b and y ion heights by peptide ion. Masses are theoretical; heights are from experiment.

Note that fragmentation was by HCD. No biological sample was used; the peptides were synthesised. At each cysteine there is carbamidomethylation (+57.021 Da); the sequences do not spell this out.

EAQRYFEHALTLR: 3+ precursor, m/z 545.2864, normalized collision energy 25
pk 355.719 666 (y6++) / pk 502.335 666 (y4+) / pk 531.244 999 (b8++)
pk 566.762 666 (b9++) / pk 573.372 999 (y5+) / pk 924.421 333 (b7+)

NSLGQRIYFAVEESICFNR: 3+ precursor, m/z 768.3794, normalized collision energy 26
pk 175.119 210 (y1+) / pk 202.082 110 (b2+) / pk 289.162 140 (y2+)
pk 315.166 70 (b3+) / pk 385.219 110 (b7++) / pk 436.230 350 (y3+)
pk 466.751 90 (b8++) / pk 540.285 270 (b9++) / pk 575.804 529 (b10++)
pk 577.269 100 (y9++) / pk 596.261 969 (y4+) / pk 625.338 310 (b11++)
pk 656.347 100 (b6+) / pk 689.859 180 (b12++) / pk 709.345 350 (y5+)
pk 754.381 180 (b13++) / pk 769.432 120 (b7+) / pk 796.377 909 (y6+)
pk 925.420 759 (y7+) / pk 932.495 250 (b8+) / pk 994.986 430 (y16++)
pk 1051.528 70 (y17++) / pk 1054.462 999 (y8+) / pk 1079.563 280 (b9+)
pk 1150.600 430 (b10+) / pk 1153.531 210 (y9+) / pk 1224.568 180 (y10+)
pk 1249.669 250 (b11+) / pk 1378.711 100 (b12+)

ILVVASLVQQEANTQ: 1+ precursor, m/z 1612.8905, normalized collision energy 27
pk 227.175 20 (b2+) / pk 248.124 20 (y2+) / pk 326.244 60 (b3+)
pk 362.167 20 (y3+) / pk 425.312 70 (b4+) / pk 496.349 150 (b5+)
pk 562.247 40 (y5+) / pk 583.381 380 (b6+) / pk 690.305 140 (y6+)
pk 696.465 799 (b7+) / pk 795.534 999 (b8+) / pk 818.364 460 (y7+)
pk 917.432 170 (y8+) / pk 923.592 410 (b9+) / pk 1030.516 50 (y9+)
pk 1051.651 559 (b10+) / pk 1117.548 70 (y10+) / pk 1180.694 779 (b11+)
pk 1188.585 50 (y11+) / pk 1251.731 400 (b12+) / pk 1287.654 40 (y12+)
pk 1365.774 140 (b13+) / pk 1466.821 460 (b14+)

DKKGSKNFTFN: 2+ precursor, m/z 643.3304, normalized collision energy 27
pk 133.061 190 (y1+) / pk 280.129 230 (y2+) / pk 372.224 90 (b3+)
pk 381.177 30 (y3+) / pk 453.246 30 (b8++) / pk 503.769 180 (b9++)
pk 521.769 340 (y9++) / pk 577.304 999 (b10++) / pk 585.817 639 (y10++)
pk 644.373 70 (b6+) / pk 770.383 30 (y6+) / pk 857.415 40 (y7+)
pk 905.484 60 (b8+) / pk 914.437 270 (y8+) / pk 1006.532 160 (b9+)
pk 1042.532 220 (y9+) / pk 1153.600 40 (b10+)

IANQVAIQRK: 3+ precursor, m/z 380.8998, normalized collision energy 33
pk 147.113 100 (y1+) / pk 185.128 100 (b2+) / pk 299.171 40 (b3+)
pk 303.214 60 (y2+) / pk 308.200 40 (y5++) / pk 421.764 20 (y7++)
pk 427.230 80 (b4+) / pk 431.272 220 (y3+) / pk 478.785 40 (y8++)
pk 514.304 100 (y9++) / pk 544.357 310 (y4+) / pk 615.394 999 (y5+)
pk 714.462 539 (y6+) / pk 842.521 170 (y7+)

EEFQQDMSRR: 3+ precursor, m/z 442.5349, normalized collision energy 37
pk 175.119 618 (y1+) / pk 209.630 56 (y3++) / pk 275.150 999 (y4++)
pk 331.220 11 (y2+) / pk 332.663 247 (y5++) / pk 396.693 584 (y6++)
pk 418.252 56 (y3+) / pk 460.722 483 (y7++) / pk 534.256 561 (y8++)
pk 549.293 123 (y4+) / pk 598.777 56 (y9++) / pk 664.320 56 (y5+)
pk 792.378 34 (y6+)

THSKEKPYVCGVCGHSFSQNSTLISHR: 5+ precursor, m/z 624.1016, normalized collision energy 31
pk 175.119 176 (y1+) / pk 200.109 20 (y3++) / pk 239.114 392 (b2+)
pk 256.651 118 (y4++) / pk 312.178 98 (y2+) / pk 313.193 118 (y5++)
pk 326.146 39 (b3+) / pk 363.716 20 (y6++) / pk 399.210 803 (y3+)
pk 407.233 39 (y7++) / pk 486.251 20 (b8++) / pk 512.294 999 (y4+)
pk 535.785 78 (b9++) / pk 571.799 20 (y10++) / pk 580.936 78 (b15+++)
pk 583.283 59 (b5+) / pk 609.947 78 (b16+++) / pk 615.800 157 (b10++)
pk 625.378 744 (y5+) / pk 644.311 78 (b11++) / pk 658.970 78 (b17+++)
pk 682.979 59 (y18+++) / pk 687.980 176 (b18+++) / pk 688.849 39 (y12++)
pk 693.845 59 (b12++) / pk 711.378 20 (b6+) / pk 726.426 372 (y6+)
pk 730.667 274 (b19+++) / pk 768.681 255 (b20+++) / pk 773.861 39 (b13++)
pk 797.692 157 (b21+++) / pk 802.371 59 (b14++) / pk 813.458 98 (y7+)
pk 1095.496 59 (b19++)

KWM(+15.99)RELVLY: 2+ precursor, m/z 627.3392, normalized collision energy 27
pk 182.081 280 (y1+) / pk 295.165 340 (y2+) / pk 315.182 20 (b2+)
pk 374.184 20 (b5++) / pk 430.726 160 (b6++) / pk 480.260 689 (b7++)
pk 536.802 999 (b8++) / pk 563.292 20 (y8++) / pk 618.318 280 (b4+)
pk 747.361 30 (b5+) / pk 792.461 30 (y6+) / pk 860.445 130 (b6+)
pk 939.497 70 (y7+) / pk 959.513 460 (b7+) / pk 1072.597 170 (b8+)
pk 1125.576 290 (y8+)

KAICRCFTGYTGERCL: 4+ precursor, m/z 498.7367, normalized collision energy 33
pk 132.102 354 (y1+) / pk 200.139 38 (b2+) / pk 292.133 76 (y2+)
pk 313.223 25 (b3+) / pk 315.181 13 (b5++) / pk 317.652 63 (y5++)
pk 368.176 152 (y6++) / pk 395.197 51 (b6++) / pk 448.234 266 (y3+)
pk 453.550 13 (b11+++) / pk 468.731 63 (b7++) / pk 519.255 76 (b8++)
pk 547.765 696 (b9++) / pk 567.605 38 (b14+++) / pk 577.276 278 (y4+)
pk 598.269 13 (y14+++) / pk 620.948 25 (b15+++) / pk 629.297 266 (b10++)
pk 634.298 999 (y5+) / pk 708.332 25 (b12++) / pk 735.345 278 (y6+)
pk 1094.523 25 (b9+)

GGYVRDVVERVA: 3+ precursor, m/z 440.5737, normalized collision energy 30
pk 115.050 100 (b2+) / pk 189.123 20 (y2+) / pk 278.114 40 (b3+)
pk 287.171 40 (y5++) / pk 324.659 20 (b6++) / pk 345.224 110 (y3+)
pk 472.270 220 (y8++) / pk 474.267 569 (y4+) / pk 521.804 999 (y9++)
pk 533.283 30 (b5+) / pk 566.299 20 (b10++) / pk 573.336 400 (y5+)
pk 603.336 679 (y10++) / pk 631.846 90 (y11++) / pk 648.310 140 (b6+)
pk 672.404 30 (y6+) / pk 747.378 130 (b7+) / pk 787.431 50 (y7+)

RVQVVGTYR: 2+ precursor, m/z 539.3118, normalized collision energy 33
pk 175.119 999 (y1+) / pk 256.177 80 (b2+) / pk 338.182 50 (y2+)
pk 384.235 70 (b3+) / pk 483.304 180 (b4+) / pk 496.251 140 (y4+)
pk 582.372 300 (b5+) / pk 595.320 220 (y5+) / pk 639.394 230 (b6+)
pk 694.388 180 (y6+) / pk 740.441 400 (b7+) / pk 822.447 320 (y7+)
pk 903.505 410 (b8+) / pk 921.515 599 (y8+)

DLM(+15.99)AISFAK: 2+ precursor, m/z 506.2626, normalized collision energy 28
pk 147.113 120 (y1+) / pk 218.150 90 (y2+) / pk 229.118 250 (b2+)
pk 365.218 100 (y3+) / pk 376.154 280 (b3+) / pk 392.207 230 (y7++)
pk 447.191 140 (b4+) / pk 448.749 90 (y8++) / pk 452.250 420 (y4+)
pk 560.275 20 (b5+) / pk 565.334 340 (y5+) / pk 636.372 999 (y6+)
pk 783.407 869 (y7+)